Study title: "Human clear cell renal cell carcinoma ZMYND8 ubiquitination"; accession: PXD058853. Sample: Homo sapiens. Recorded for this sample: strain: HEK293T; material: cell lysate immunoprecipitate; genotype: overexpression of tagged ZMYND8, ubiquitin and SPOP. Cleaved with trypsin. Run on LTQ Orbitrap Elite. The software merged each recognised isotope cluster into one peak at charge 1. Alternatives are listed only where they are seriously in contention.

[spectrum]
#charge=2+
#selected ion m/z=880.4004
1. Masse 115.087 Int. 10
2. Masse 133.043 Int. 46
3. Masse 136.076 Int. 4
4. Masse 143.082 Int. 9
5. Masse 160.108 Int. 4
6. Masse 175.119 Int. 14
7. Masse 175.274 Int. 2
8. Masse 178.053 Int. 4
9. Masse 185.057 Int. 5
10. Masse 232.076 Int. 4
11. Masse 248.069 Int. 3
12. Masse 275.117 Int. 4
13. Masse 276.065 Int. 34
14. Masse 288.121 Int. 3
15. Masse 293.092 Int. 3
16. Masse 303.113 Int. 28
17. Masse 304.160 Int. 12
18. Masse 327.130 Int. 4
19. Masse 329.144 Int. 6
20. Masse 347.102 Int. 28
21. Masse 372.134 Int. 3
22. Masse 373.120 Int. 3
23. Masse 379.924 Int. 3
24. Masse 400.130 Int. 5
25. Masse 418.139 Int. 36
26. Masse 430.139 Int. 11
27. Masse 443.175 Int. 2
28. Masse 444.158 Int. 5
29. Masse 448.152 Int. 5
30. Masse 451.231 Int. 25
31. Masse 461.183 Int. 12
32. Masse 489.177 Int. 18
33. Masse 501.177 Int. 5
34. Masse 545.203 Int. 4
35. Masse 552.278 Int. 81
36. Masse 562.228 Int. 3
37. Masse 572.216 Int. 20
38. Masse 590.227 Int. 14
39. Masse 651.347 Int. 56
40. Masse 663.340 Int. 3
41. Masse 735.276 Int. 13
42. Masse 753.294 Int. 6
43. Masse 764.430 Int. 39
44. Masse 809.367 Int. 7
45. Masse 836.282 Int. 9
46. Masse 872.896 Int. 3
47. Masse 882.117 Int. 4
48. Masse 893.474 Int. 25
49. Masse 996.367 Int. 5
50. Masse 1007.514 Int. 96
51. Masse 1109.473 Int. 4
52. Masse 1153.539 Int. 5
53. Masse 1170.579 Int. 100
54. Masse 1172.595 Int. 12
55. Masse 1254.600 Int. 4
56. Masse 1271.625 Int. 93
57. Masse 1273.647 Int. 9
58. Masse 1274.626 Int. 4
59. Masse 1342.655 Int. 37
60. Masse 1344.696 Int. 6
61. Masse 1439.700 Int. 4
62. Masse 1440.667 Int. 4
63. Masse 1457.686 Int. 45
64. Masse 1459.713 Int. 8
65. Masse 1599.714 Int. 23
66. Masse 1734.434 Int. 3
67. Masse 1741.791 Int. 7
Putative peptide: AAC[+57.0215]DATYNEIVTFER
Conf.: almost certain
Could also be: -
Modifications: carbamidomethylation on C3
Molecular formula: C75H114N20O27S
Calculated mass: 1758.7883 Da
Precursor mass error: -1.2 ppm
Explained intensity: 87%
Bonds covered: 13 of 14
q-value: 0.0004
Source protein: RNA-binding protein FXR1 (FXR1, P51114)
Measured neutral mass: 1758.786 Da
Termini: one end was not made by the enzyme
Fragment ions: 115.087: a2; 133.043: imm(C(cam)); 136.076: imm(Y); 143.082: b2; 175.119: y1; 232.076: int AC[+57.0215]; 248.069: int C[+57.0215]D-CO; 275.117: a3; 276.065: int C[+57.0215]D; 288.121: int DAT; 303.113: b3; 304.160: y2; 347.102: int AC[+57.0215]D; 400.130: b4-H2O; 418.139: b4; 448.152: int C[+57.0215]DAT; 451.231: y3; 461.183: a5; 489.177: b5; 552.278: y4; 562.228: a6; 572.216: b6-H2O; 590.227: b6; 651.347: y5; 735.276: b7-H2O; 753.294: b7; 764.430: y6; 809.367: y13++; 893.474: y7; 996.367: b9; 1007.514: y8; 1170.579: y9; 1254.600: y10-NH3; 1271.625: y10; 1342.655: y11; 1440.667: y12-NH3; 1457.686: y12; 1599.714: y13-H2O